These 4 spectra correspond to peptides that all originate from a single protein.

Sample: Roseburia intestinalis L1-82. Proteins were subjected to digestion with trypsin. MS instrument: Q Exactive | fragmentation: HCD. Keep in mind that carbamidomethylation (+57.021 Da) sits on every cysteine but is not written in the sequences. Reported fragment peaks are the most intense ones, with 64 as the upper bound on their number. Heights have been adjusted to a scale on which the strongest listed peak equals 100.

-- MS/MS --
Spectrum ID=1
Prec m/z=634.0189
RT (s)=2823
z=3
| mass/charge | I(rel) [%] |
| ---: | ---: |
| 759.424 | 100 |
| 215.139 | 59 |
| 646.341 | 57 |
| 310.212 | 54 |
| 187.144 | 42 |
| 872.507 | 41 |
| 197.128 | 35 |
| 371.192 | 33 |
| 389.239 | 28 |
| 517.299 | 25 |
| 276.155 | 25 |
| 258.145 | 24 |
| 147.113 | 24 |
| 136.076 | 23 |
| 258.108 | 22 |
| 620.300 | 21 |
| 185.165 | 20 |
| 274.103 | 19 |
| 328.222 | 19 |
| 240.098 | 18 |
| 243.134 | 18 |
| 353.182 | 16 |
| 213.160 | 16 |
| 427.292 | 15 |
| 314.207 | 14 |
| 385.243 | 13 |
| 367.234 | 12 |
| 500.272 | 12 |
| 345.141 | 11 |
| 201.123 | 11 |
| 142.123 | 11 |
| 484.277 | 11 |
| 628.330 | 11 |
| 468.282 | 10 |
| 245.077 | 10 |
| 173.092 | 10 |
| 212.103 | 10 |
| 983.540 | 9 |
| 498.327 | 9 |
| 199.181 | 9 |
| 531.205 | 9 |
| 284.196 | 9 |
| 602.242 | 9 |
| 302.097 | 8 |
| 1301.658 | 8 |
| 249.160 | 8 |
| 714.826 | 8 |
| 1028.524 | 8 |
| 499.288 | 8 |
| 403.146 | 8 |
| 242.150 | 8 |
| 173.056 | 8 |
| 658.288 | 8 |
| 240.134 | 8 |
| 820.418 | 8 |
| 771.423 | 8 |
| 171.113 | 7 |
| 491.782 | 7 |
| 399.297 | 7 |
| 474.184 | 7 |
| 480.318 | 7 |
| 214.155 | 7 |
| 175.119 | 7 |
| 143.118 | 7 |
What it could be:
  ITIVATGDEQILEQIEK (99%)
Ion assignments:
143.118 int VA-CO
147.113 y1
171.113 int VA
173.056 int GD
173.092 int AT
185.165 int IV-CO
187.144 a2
197.128 b2-H2O
213.160 int IV
214.155 int QI-CO
215.139 b2
240.098 int EQ-H2O
242.150 int QI
243.134 int LE
245.077 int DE
258.108 int EQ
258.145 y2-H2O
274.103 int TGD
276.155 y2
284.196 int IVA
302.097 int GDE
310.212 b3-H2O
314.207 int TIV
328.222 b3
345.141 int ATGD
353.182 int EQI-H2O
371.192 int EQI
385.243 int TIVA
389.239 y3
399.297 a4
403.146 int TGDE
427.292 b4
480.318 b5-H2O
484.277 int EQIL
491.782 y8-H2O 2+
498.327 b5
499.288 y4-H2O
500.272 y4-NH3
517.299 y4
646.341 y5
759.424 y6
771.423 b8
872.507 y7
983.540 y8-NH3
1028.524 b10
1301.658 y11

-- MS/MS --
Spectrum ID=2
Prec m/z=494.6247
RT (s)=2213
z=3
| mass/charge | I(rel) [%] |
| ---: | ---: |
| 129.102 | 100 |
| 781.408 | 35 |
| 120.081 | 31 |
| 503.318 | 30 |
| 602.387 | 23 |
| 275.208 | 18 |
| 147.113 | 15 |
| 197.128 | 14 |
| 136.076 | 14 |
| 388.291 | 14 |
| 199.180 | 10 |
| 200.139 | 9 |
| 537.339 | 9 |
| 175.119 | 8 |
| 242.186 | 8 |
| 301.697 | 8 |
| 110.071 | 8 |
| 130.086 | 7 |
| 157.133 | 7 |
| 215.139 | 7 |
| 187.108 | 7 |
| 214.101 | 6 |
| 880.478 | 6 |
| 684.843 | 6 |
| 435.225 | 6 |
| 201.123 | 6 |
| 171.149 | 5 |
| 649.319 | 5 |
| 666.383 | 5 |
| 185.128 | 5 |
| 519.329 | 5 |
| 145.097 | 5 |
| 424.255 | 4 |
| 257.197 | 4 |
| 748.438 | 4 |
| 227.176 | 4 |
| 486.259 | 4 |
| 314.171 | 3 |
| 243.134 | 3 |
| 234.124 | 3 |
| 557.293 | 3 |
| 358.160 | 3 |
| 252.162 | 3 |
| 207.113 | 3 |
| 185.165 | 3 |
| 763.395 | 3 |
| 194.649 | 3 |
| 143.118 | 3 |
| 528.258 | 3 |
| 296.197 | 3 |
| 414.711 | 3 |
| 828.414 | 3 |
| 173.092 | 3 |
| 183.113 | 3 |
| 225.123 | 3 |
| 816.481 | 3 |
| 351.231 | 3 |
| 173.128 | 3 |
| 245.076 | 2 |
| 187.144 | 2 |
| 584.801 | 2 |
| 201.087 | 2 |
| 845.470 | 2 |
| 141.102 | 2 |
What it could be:
  [Gln->pyro-Glu]-QLAKLEDVVDIKK (99%)
Ion assignments:
129.102 y1-H2O
130.086 y1-NH3
147.113 y1
194.649 y3 2+
197.128 a2
207.113 b2-H2O
225.123 b2
252.162 y4 2+
257.197 y2-H2O
275.208 y2
301.697 y5 2+
314.171 int DVV
351.231 y6 2+
358.160 int LED
388.291 y3
424.255 b4
503.318 y4
519.329 b5-H2O
537.339 b5
602.387 y5
666.383 b6
763.395 b7-H2O
781.408 b7
816.481 y7
880.478 b8

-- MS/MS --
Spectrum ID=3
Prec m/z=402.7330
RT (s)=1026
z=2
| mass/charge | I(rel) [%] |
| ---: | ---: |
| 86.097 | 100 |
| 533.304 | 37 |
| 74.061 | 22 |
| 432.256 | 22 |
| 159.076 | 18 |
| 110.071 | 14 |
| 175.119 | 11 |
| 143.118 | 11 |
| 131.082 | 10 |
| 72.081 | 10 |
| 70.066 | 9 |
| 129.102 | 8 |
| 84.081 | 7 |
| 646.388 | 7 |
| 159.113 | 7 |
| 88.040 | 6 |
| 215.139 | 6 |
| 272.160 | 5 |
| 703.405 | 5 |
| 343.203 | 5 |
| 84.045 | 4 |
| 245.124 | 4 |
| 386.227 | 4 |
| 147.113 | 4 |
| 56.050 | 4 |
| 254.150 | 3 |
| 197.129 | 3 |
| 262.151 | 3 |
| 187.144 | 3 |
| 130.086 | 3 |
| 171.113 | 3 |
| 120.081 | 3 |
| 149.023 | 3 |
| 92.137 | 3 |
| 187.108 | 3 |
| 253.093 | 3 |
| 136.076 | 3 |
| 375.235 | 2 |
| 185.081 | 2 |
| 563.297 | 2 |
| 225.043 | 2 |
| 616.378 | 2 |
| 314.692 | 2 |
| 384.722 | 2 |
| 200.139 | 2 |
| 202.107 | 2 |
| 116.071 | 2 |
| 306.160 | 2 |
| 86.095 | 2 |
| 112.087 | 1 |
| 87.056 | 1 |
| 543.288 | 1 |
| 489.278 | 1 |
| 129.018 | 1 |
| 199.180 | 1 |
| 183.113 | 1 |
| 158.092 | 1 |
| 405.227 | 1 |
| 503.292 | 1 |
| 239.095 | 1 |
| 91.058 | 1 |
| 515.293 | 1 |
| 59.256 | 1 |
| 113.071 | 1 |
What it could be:
  TGLTGLSR (99%)
Ion assignments:
74.061 a1
86.097 imm L/I
112.087 imm R-NH3
131.082 a2
143.118 int GL-CO
158.092 y1-NH3
159.076 b2
171.113 int GL
175.119 y1
187.144 int LT-CO
197.129 int LT-H2O
215.139 int LT
245.124 y2-NH3
254.150 b3-H2O
262.151 y2
272.160 b3
314.692 y6-H2O 2+
343.203 y7-H2O 2+
375.235 y3
432.256 y4
515.293 y5-H2O
533.304 y5
646.388 y6
703.405 y7

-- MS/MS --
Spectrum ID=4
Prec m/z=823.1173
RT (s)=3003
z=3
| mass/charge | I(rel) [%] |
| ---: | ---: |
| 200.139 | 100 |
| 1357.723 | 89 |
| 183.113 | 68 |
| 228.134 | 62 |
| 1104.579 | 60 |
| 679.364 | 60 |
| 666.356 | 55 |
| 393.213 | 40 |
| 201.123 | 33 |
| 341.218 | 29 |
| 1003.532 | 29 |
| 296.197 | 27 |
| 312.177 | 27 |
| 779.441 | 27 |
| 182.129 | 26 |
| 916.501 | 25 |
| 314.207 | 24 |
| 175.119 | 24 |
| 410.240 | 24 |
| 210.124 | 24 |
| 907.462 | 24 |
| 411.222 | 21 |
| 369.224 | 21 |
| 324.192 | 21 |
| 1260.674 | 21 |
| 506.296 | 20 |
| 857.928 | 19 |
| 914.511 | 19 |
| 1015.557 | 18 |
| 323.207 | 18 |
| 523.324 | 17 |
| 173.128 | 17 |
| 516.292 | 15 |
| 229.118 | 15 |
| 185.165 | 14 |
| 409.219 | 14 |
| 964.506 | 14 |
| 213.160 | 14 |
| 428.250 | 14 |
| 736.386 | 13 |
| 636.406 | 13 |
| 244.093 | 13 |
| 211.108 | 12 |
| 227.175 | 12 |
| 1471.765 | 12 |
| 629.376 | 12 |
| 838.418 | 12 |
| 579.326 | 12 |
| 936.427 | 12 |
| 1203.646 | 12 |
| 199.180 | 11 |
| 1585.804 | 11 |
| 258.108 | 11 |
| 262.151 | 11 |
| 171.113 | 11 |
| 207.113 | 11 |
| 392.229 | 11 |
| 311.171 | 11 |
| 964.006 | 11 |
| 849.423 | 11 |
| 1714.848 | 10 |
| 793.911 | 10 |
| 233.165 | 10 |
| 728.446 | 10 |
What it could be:
  QVLSLLVENNPGVTSHISGLFSR (99%)
Ion assignments:
171.113 int GL
173.128 int LS-CO
175.119 y1
183.113 int LS-H2O
185.165 int VL-CO
199.180 int LL-CO
200.139 a2
201.123 int LS
210.124 b2-H2O
211.108 b2-NH3
213.160 int VL
227.175 int LL
228.134 b2
229.118 int VE
244.093 int EN
262.151 y2
296.197 int LSL-H2O
314.207 int LSL
323.207 b3-H2O
324.192 b3-NH3
341.218 b3
409.219 y3
410.240 b4-H2O
411.222 b4-NH3
428.250 b4
523.324 b5-H2O
579.326 y5
636.406 b6-H2O
666.356 y6
679.364 y13 2+
736.386 y14 2+
779.441 y7
849.423 y16-NH3 2+
857.928 y16 2+
907.462 y17 2+
916.501 y8
964.006 y18 2+
964.506 b19-H2O 2+
1003.532 y9
1104.579 y10
1203.646 y11
1260.674 y12
1357.723 y13
1471.765 y14
1585.804 y15
1714.848 y16

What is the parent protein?
Acetolactate synthase small subunit (ilvN, C7GFH2).

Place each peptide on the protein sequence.
QVLSLLVENNPGVTSHISGLFSR (4-26), ITIVATGDEQILEQIEK (47-63), QLAKLEDVVDIKK (64-76), TGLTGLSR (150-157).

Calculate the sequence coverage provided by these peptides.
covered=61; length=174 residues; coverage=35%